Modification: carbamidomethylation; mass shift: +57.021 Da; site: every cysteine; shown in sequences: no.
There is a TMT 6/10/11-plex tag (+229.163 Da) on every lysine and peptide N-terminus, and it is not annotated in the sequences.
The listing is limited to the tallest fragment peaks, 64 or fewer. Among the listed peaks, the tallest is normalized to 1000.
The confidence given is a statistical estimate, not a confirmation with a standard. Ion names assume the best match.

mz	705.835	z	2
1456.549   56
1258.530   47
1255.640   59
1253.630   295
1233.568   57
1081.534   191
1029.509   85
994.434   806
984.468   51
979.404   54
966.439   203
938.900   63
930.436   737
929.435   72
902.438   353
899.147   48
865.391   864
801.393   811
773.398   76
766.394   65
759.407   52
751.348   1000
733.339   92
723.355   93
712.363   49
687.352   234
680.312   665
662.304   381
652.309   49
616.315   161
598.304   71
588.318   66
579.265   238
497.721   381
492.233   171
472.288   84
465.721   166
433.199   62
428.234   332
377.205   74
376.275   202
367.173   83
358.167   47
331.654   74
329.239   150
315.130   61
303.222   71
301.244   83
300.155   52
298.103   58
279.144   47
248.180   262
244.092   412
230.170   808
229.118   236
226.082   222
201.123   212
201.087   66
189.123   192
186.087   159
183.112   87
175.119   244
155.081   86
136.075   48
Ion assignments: 751.348 b5, 865.391 b6, 801.393 b6-CH4SO, 230.170 intact tag, 994.434 b7, 930.436 b7-CH4SO, 680.312 b4, 662.304 b4-H2O, 428.234 b2-CH4SO, 579.265 b3, 687.352 b5-CH4SO, 966.439 a7, 189.123 y2, 492.233 b2, 616.315 b4-CH4SO, 723.355 a5, 733.339 b5-H2O, 1029.509 b8-CH4SO, 377.205 b1, 315.130 internal-ANE, 300.155 y3-H2O
Peptide: M[Oxidation]DSTANEVEAV 0.99
Modifications: oxidation on M1
Monoisotopic mass: 1409.6547 Da
Organism: Homo sapiens
Peptide ends: one end was not made by the enzyme

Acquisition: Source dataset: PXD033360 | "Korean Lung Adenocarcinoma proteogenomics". The sample derives from Homo sapiens. Conditions of this sample: material: lung tissue; clinical group: never-smoker lung adenocarcinoma without EGFR or ALK alteration; extract: tryptic peptides, high-pH reversed-phase fraction, global proteome; fraction: 3. The peptides result from digestion with trypsin. These are HCD spectra acquired on Q Exactive.